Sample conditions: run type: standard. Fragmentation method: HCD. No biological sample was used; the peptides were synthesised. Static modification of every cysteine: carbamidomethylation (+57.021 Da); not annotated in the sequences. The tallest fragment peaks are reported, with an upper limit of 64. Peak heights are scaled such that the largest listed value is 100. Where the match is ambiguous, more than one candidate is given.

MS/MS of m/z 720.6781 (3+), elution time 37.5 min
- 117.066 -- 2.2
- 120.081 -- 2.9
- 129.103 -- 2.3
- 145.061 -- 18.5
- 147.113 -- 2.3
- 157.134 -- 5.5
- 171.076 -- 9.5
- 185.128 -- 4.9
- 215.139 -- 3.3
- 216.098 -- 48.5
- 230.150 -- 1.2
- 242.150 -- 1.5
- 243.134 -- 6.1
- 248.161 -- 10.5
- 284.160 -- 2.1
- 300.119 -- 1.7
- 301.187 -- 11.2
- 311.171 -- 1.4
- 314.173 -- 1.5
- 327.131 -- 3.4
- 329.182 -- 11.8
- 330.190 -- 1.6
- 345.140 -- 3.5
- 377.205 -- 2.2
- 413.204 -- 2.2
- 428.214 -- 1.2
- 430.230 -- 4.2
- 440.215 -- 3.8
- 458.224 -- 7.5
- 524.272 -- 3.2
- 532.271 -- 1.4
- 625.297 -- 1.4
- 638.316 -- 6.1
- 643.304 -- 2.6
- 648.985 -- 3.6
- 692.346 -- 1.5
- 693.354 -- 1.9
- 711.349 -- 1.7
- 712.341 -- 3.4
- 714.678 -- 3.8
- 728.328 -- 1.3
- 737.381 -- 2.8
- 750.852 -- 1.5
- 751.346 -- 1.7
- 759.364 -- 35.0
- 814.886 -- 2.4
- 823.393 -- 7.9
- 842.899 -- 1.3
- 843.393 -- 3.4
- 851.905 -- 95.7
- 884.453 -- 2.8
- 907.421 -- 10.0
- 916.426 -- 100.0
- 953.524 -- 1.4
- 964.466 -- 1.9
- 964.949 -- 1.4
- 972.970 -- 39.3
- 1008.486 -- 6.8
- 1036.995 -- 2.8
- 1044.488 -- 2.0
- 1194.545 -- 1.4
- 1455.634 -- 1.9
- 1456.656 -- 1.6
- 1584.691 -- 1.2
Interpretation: SGALEGQPRGYCFVNFETK
Confidence: almost certain, 99%
Next best: none found
Mods: only the fixed ones | Calculated mass: 2159.0106 Da | Bonds covered: 15 of 18
Fragment annotation:
- 117.066 -- 2.2 "a2"
- 120.081 -- 2.9 "imm(F)"
- 129.103 -- 2.3 "y1-H2O"
- 145.061 -- 18.5 "b2"
- 147.113 -- 2.3 "y1"
- 157.134 -- 5.5 "internal-AL-CO"
- 171.076 -- 9.5 "?"
- 185.128 -- 4.9 "internal-AL"
- 215.139 -- 3.3 "internal-LE-CO"
- 216.098 -- 48.5 "b3"
- 230.150 -- 1.2 "y2-H2O"
- 242.150 -- 1.5 "internal-GAL"
- 243.134 -- 6.1 "internal-LE"
- 248.161 -- 10.5 "y2"
- 284.160 -- 2.1 "?"
- 300.119 -- 1.7 "?"
- 301.187 -- 11.2 "a4"
- 311.171 -- 1.4 "b4-H2O"
- 314.173 -- 1.5 "internal-ALE"
- 327.131 -- 3.4 "?"
- 329.182 -- 11.8 "b4"
- 330.190 -- 1.6 "?"
- 345.140 -- 3.5 "?"
- 377.205 -- 2.2 "y3"
- 413.204 -- 2.2 "?"
- 428.214 -- 1.2 "internal-LEGQ"
- 430.230 -- 4.2 "a5"
- 440.215 -- 3.8 "b5-H2O"
- 458.224 -- 7.5 "b5"
- 524.272 -- 3.2 "y4"
- 532.271 -- 1.4 "?"
- 625.297 -- 1.4 "b7-H2O"
- 638.316 -- 6.1 "y5"
- 643.304 -- 2.6 "b7"
- 648.985 -- 3.6 "y16+++"
- 692.346 -- 1.5 "?"
- 693.354 -- 1.9 "?"
- 711.349 -- 1.7 "?"
- 712.341 -- 3.4 "?"
- 714.678 -- 3.8 "p-H2O+++"
- 728.328 -- 1.3 "?"
- 737.381 -- 2.8 "y6"
- 750.852 -- 1.5 "y12-NH3++"
- 751.346 -- 1.7 "?"
- 759.364 -- 35.0 "y12++"
- 814.886 -- 2.4 "y13-NH3++"
- 823.393 -- 7.9 "y13++"
- 842.899 -- 1.3 "y14-H2O++"
- 843.393 -- 3.4 "y14-NH3++"
- 851.905 -- 95.7 "y14++"
- 884.453 -- 2.8 "y7"
- 907.421 -- 10.0 "y15-H2O++"
- 916.426 -- 100.0 "y15++"
- 953.524 -- 1.4 "?"
- 964.466 -- 1.9 "?"
- 964.949 -- 1.4 "?"
- 972.970 -- 39.3 "y16++"
- 1008.486 -- 6.8 "y17++"
- 1036.995 -- 2.8 "y18++"
- 1044.488 -- 2.0 "y8"
- 1194.545 -- 1.4 "?"
- 1455.634 -- 1.9 "?"
- 1456.656 -- 1.6 "?"
- 1584.691 -- 1.2 "?"